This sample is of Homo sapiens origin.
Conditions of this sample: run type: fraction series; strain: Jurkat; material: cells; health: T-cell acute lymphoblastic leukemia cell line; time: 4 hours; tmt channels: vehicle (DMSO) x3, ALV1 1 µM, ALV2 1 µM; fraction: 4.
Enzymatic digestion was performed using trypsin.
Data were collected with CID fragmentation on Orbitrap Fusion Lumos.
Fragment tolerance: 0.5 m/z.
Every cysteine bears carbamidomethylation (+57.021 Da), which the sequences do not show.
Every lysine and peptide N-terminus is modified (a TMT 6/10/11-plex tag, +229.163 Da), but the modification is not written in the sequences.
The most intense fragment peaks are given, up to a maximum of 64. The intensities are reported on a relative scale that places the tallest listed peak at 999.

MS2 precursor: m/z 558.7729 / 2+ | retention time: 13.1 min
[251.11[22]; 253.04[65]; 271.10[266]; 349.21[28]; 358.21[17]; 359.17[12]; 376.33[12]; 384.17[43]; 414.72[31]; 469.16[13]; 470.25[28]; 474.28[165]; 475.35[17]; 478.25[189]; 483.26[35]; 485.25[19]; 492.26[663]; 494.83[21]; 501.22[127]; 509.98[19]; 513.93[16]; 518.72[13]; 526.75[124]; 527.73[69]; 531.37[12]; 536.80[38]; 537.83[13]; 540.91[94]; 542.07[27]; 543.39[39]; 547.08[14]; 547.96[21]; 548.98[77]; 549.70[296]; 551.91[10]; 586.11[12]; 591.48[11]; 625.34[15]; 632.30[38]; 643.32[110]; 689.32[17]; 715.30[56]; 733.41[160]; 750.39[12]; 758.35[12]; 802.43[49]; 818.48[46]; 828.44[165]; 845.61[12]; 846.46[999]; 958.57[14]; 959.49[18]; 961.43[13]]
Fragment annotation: 271.10 [y2], 384.17 [y3], 643.32 [y6], 474.28 [b2], 632.30 [b4], 733.41 [b5], 846.46 [b6], 492.26 [b7^2+], 253.04 [y2-18], 715.30 [b5-18], 828.44 [b6-18], 818.48 [a6], 549.70 [parent-18^2+], 475.35 [b2 13C]
Match: EDGTTLHD, confident
Modified residues: only the fixed ones
Formula: C43[13C]4H74N11[15N]O19
Theoretical neutral mass: 1115.5298 Da
Precursor error: +1.3 ppm
Bond coverage: 5 of 7
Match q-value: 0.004
Protein's organism: Homo sapiens
Observed mass: 1115.531 Da
Order not shown by the fragments: E1-D2, G3-T4